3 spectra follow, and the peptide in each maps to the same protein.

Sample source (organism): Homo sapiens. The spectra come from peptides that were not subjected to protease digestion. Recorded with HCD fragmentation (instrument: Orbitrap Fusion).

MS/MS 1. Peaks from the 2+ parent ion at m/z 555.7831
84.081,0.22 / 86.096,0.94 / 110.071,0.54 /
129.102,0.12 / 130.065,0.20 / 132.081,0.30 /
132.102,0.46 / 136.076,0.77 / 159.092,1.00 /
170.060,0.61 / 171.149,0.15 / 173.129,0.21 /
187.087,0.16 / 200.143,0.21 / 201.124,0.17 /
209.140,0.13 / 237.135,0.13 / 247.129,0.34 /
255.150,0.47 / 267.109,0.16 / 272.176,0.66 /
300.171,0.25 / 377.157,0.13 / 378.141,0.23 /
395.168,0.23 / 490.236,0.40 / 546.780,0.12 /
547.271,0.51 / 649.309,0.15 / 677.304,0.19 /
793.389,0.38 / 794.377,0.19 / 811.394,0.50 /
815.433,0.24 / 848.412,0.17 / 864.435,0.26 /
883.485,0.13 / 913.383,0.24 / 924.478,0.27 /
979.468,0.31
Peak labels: 132.102 = y1, 247.129 = y2, 811.394 = y7, 924.478 = y8, 300.171 = b2, 864.435 = b7, 979.468 = b8, 490.236 = b8^2+, 677.304 = b5-17, 272.176 = a2, 546.780 = precursor-18^2+, 547.271 = precursor-17^2+, 209.140 = int HV-28, 237.135 = int HV, 267.109 = int EH, 377.157 = int QEH-18, 395.168 = int QEH, 86.096 = L/I immonium, 110.071 = H immonium, 159.092 = W immonium
Putative peptide: WLQEHVADL
Certainty: 99%

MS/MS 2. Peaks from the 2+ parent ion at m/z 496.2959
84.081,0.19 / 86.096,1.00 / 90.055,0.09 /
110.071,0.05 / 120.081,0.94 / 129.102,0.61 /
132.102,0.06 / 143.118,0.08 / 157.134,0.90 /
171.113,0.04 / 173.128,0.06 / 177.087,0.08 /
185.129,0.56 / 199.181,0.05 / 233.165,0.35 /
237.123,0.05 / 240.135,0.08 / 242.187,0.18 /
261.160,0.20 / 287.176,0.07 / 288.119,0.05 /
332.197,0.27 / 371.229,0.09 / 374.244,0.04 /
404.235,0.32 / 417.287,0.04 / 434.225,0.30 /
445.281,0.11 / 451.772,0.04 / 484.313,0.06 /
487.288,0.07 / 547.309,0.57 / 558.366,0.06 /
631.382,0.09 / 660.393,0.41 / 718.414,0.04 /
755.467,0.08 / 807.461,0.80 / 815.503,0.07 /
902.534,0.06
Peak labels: 90.055 = y1, 177.087 = y2, 434.225 = y4, 547.309 = y5, 660.393 = y6, 807.461 = y7, 404.235 = y7^2+, 185.129 = b2, 332.197 = b3, 445.281 = b4, 558.366 = b5, 815.503 = b7, 902.534 = b8, 451.772 = b8^2+, 288.119 = y3-18, 157.134 = a2, 417.287 = a4, 487.288 = precursor-18^2+, 233.165 = int LF-28, 242.187 = int LK, 261.160 = int LF, 371.229 = int LKE, 374.244 = int LFI, 484.313 = int ILKE, 84.081 = K-17 immonium, 86.096 = L/I immonium, 120.081 = F immonium
Putative peptide: ALFILKESA
Certainty: 99%

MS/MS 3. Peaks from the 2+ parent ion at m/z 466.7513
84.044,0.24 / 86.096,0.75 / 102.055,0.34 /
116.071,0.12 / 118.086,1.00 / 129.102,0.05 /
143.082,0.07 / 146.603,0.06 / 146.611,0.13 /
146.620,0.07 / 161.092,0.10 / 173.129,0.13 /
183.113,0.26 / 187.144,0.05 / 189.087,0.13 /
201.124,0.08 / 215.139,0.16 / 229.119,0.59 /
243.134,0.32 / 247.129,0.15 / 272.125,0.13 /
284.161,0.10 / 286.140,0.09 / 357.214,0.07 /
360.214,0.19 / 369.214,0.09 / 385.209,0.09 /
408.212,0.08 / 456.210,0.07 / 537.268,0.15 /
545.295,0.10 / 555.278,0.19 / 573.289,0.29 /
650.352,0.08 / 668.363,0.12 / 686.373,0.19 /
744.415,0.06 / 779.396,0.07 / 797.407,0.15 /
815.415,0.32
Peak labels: 118.086 = y1, 247.129 = y2, 360.214 = y3, 744.415 = y7, 189.087 = b2, 573.289 = b6, 686.373 = b7, 815.415 = b8, 229.119 = y2-18, 284.161 = b3-18, 456.210 = b5-18, 555.278 = b6-18, 668.363 = b7-18, 797.407 = b8-18, 161.092 = a2, 545.295 = a6, 187.144 = int TL-28, 215.139 = int TL, 243.134 = int LE, 272.125 = int DGV, 286.140 = int LDG, 385.209 = int LDGV, 84.044 = E-18 immonium, 86.096 = L/I immonium, 102.055 = E immonium
Putative peptide: STLDGVLEV
Certainty: 99%

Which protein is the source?
Zinc transporter 6 (SLC30A6, Q6NXT4).

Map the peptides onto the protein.
ALFILKESA (115-123), WLQEHVADL (171-179), STLDGVLEV (274-282).

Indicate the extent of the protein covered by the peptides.
Covered residues: 27/461 (6%).